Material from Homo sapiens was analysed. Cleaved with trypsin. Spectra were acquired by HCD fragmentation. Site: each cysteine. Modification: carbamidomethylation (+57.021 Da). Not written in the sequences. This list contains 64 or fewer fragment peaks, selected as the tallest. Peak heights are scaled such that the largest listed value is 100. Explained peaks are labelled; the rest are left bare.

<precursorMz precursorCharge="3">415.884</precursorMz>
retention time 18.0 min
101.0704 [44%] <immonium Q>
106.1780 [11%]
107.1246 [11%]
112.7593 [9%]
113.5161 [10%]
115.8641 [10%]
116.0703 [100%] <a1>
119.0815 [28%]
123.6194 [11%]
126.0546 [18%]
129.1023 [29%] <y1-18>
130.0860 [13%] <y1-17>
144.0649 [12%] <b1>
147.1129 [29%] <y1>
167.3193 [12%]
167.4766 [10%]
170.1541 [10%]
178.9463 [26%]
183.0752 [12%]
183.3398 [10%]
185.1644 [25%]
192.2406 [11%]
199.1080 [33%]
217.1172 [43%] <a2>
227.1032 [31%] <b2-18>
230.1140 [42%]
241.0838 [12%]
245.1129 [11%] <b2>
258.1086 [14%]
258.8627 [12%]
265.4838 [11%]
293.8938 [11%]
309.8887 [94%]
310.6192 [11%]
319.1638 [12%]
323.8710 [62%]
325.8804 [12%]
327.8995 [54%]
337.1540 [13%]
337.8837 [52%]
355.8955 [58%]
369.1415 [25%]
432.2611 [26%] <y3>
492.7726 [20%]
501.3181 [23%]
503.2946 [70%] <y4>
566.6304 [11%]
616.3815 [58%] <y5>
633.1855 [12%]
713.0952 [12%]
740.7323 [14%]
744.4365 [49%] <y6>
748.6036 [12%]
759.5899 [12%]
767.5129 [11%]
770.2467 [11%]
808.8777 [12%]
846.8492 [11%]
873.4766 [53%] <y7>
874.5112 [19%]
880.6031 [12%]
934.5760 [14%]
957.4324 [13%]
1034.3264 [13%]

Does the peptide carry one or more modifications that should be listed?
Yes, acetylation on the N-terminus.

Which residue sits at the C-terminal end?
Lysine (K)

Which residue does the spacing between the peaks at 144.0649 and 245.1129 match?
A residue mass of 101.0477, that of threonine (T), matches the observed gap of 101.0480.

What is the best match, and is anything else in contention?
[+42.0106]-TTQEQLAREK, 99%

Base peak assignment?
What appears at m/z 116.0703 is a1, namely the first residue (T), charge 1+, minus CO.

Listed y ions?
y1, y3, y4, y5, y6 and y7.